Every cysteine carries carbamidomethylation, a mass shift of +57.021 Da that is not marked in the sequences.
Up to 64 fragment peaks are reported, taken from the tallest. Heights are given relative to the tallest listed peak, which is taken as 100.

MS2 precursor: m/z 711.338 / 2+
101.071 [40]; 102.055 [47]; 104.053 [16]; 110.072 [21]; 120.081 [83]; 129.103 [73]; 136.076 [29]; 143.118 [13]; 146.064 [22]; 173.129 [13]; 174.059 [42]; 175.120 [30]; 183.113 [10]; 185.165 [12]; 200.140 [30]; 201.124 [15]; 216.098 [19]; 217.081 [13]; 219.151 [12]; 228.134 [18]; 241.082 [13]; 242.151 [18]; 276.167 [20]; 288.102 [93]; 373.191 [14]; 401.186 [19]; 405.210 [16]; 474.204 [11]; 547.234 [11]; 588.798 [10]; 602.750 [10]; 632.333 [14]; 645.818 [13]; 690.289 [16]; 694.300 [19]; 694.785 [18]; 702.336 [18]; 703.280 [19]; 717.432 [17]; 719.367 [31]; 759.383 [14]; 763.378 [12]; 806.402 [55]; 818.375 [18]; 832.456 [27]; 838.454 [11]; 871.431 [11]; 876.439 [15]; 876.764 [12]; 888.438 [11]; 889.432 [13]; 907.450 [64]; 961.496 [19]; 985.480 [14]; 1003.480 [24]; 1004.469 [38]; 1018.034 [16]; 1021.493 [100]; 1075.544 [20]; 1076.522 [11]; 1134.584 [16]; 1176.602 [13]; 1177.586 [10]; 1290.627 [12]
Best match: [Acetyl]-MNLNTSSNLETR 99%
Elemental formula: C56H96N18O23S; Monoisotopic mass: 1420.6616 Da; Matched intensity: 50%; Backbone bonds with an ion: 10 of 11; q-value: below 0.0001; Measured neutral mass: 1420.661 Da; Residues whose order the peaks leave open: N8-L9
Assignments: 102.06 -> E immonium | 104.05 -> M immonium | 146.06 -> a1 | 174.06 -> b1 | 175.12 -> y1 | 200.14 -> int. NL-28 | 216.10 -> int. NT | 228.13 -> int. NL | 276.17 -> y2 | 288.10 -> b2 | 373.19 -> a3 | 401.19 -> b3 | 405.21 -> y3 | 632.33 -> y5 | 702.34 -> prec-18(2+) | 719.37 -> y6 | 806.40 -> y7 | 889.43 -> y8-18 | 907.45 -> y8 | 1003.48 -> y9-18 | 1004.47 -> y9-17 | 1021.49 -> y9 | 1134.58 -> y10
Probable co-eluting peptide: QGQHQQQEEEGGSVLSGFSKHFLAQSFNTNEDTAEKLR, charge 6, m/z 711.18; its peaks: 717.43 -> y6 | 832.46 -> y7 | 961.50 -> y8 | 1075.54 -> y9 | 1290.63 -> y11

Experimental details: Protein digestion was performed with trypsin. Recorded with HCD fragmentation (instrument: Orbitrap Exploris 480).